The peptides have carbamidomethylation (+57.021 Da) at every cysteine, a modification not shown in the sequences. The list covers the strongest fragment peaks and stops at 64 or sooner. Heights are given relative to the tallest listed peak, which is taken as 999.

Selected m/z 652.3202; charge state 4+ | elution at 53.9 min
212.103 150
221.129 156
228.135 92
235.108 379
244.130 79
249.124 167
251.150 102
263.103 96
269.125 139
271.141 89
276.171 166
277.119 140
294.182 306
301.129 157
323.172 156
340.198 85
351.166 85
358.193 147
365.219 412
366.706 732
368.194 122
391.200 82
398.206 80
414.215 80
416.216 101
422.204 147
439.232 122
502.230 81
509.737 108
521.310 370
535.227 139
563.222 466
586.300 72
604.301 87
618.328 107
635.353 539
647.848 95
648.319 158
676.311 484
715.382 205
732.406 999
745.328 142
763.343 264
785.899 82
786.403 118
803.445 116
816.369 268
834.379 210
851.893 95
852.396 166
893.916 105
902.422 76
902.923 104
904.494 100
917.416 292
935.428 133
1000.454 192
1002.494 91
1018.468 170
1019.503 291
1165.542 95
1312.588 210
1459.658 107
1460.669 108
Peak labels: 212.10 is internal PN, 221.13 is internal TF-CO, 228.14 is internal GVA, 235.11 is a2, 244.13 is internal KD, 249.12 is internal TF, 251.15 is internal HL, 263.10 is b2, 269.13 is internal PNG, 271.14 is internal NGV, 276.17 is y2-H2O, 277.12 is internal FE, 294.18 is y2, 301.13 is internal YH, 358.19 is y7-NH3²⁺, 365.22 is y3, 366.71 is y7²⁺, 368.19 is internal PNGV, 391.20 is internal FKD, 414.22 is internal YHL, 416.22 is internal KDTA, 439.23 is internal PNGVA, 509.74 is b9-H2O²⁺, 521.31 is y5, 563.22 is b4, 586.30 is internal PNGVAF, 618.33 is y6-NH3, 635.35 is y6, 647.85 is y12²⁺, 648.32 is a5, 676.31 is b5, 715.38 is y7-NH3, 732.41 is y7, 745.33 is b6-H2O, 763.34 is b6, 785.90 is y14²⁺, 786.40 is y14²⁺+i, 803.45 is y8, 816.37 is b7-H2O, 834.38 is b7, 851.89 is b14²⁺, 852.40 is b14²⁺+i, 902.42 is b15²⁺, 902.92 is b15²⁺+i, 904.49 is y9, 917.42 is b8-H2O, 935.43 is b8, 1002.49 is y10-NH3, 1018.47 is b9-H2O, 1165.54 is b10-H2O, 1312.59 is b11, 1459.66 is b12, 1460.67 is b12+i
Putative IDs:
1) DFYHLSATTFEFKDTAPNGVAFK (99%)
Modified residues: none
Theoretical neutral mass: 2605.2489 Da
Mass error: +1.1 ppm
Explained intensity: 88%
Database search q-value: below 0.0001
Neutral mass: 2605.252 Da
Stretches of unproven order: D1-F2, Y3-H4, F10-E11, K13-D14, G19-V20, F22-K23

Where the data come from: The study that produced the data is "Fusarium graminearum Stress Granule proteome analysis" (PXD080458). Taxonomy: Fusarium graminearum. Experimental condition: extract: stress granule-enriched fraction. enzyme=trypsin. Recorded on Q Exactive.